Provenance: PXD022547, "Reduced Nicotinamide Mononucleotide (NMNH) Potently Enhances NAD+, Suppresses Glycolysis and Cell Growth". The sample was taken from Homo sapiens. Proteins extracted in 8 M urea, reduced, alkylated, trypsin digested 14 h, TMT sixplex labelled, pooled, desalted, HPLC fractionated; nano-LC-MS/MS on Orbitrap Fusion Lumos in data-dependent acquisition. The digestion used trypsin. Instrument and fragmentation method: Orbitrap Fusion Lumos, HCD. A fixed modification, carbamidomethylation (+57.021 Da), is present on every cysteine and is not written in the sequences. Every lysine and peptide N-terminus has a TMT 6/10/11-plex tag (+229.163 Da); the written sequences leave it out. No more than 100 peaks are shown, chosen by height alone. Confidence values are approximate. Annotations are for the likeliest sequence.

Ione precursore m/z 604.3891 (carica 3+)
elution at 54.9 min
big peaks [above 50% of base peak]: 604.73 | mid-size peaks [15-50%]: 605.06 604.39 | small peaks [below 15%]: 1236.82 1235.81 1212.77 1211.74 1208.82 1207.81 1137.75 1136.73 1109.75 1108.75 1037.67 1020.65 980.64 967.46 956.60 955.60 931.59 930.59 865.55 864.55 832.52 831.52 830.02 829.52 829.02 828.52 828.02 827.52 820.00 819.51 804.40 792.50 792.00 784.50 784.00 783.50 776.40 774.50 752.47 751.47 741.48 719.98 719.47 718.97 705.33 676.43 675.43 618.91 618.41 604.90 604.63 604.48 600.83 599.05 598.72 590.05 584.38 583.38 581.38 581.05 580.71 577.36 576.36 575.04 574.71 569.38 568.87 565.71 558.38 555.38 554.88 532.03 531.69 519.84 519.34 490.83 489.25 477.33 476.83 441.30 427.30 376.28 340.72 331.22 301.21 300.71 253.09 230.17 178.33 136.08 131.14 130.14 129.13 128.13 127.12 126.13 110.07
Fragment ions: 126.13 (reporter), 127.12 (reporter), 128.13 (reporter), 129.13 (reporter), 130.14 (reporter), 131.14 (reporter), 230.17 (whole tag), 300.71 (b3++), 301.21 (b3++ isotope), 331.22 (b1+), 340.72 (b4-NH3++), 441.30 (b6++), 490.83 (b7++), 519.34 (b8++), 519.84 (b8++ isotope), 568.87 (b9++), 569.38 (b9++ isotope), 576.36 (y3+), 577.36 (y3+ isotope), 583.38 (b3-NH3+), 584.38 (b3-NH3+ isotope), 598.72 (precursor-NH3+++), 604.39 (precursor+++), 618.41 (b10++), 618.91 (b10++ isotope), 675.43 (y4+), 676.43 (y4+ isotope), 751.47 (b5-NH3+), 752.47 (b5-NH3+ isotope), 774.50 (y5+), 831.52 (y6+), 832.52 (y6+ isotope), 864.55 (b6-NH3+), 865.55 (b6-NH3+ isotope), 930.59 (y7+), 931.59 (y7+ isotope), 980.64 (b7+), 1020.65 (b8-NH3+), 1037.67 (b8+), 1108.75 (a9+), 1109.75 (a9+ isotope), 1136.73 (b9+), 1207.81 (a10+), 1208.82 (a10+ isotope), 1211.74 (y10+), 1235.81 (b10+), 1236.82 (b10+ isotope)
Hits:
- TLRPALVGVVKEA [high]
Molecular formula: C77[13C]8H149N19[15N]2O21
Share of listed intensity explained: 33%
Backbone bonds with an ion: 7 of 12
Source protein: GrpE protein homolog 1, mitochondrial (GRPEL1, Q9HAV7)
Position in protein: 205-217
Neutral mass: 1810.145 Da